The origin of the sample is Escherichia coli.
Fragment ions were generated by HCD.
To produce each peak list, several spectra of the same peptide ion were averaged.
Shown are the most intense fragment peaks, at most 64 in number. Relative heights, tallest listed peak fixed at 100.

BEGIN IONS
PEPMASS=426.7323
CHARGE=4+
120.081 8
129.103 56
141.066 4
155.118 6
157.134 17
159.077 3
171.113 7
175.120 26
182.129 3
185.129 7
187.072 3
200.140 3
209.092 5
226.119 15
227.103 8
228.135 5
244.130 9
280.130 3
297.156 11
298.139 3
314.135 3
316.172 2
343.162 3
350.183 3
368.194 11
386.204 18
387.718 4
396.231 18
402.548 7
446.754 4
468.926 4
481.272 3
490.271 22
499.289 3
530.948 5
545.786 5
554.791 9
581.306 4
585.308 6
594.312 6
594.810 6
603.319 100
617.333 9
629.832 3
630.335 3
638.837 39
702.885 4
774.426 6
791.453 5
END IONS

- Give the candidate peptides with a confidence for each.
  * LADKAPESTPTVYRR [0.99]

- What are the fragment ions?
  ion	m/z
y1	175.120
y6	791.453
y6^2+	396.231
y7^2+	446.754
y8^2+	490.271
y9^2+	554.791
y10^2+	603.319
y10^3+	402.548
y11^2+	638.837
y12^2+	702.885
y12^3+	468.926
y14^3+	530.948
b2	185.129
b5	499.289
y6-NH3	774.426
y6-NH3^2+	387.718
y9-H2O^2+	545.786
y10-H2O^2+	594.312
y10-NH3^2+	594.810
y11-H2O^2+	629.832
a2	157.134
AD-CO internal	159.077
AD internal	187.072
KA internal	200.140
PE-H2O internal	209.092
PE internal	227.103
DK internal	244.130
APE-H2O internal	280.130
APE internal	298.139
PES internal	314.135
ADKA internal	386.204
PTVYR internal	617.333
y11-H2O^2+ isotope	630.335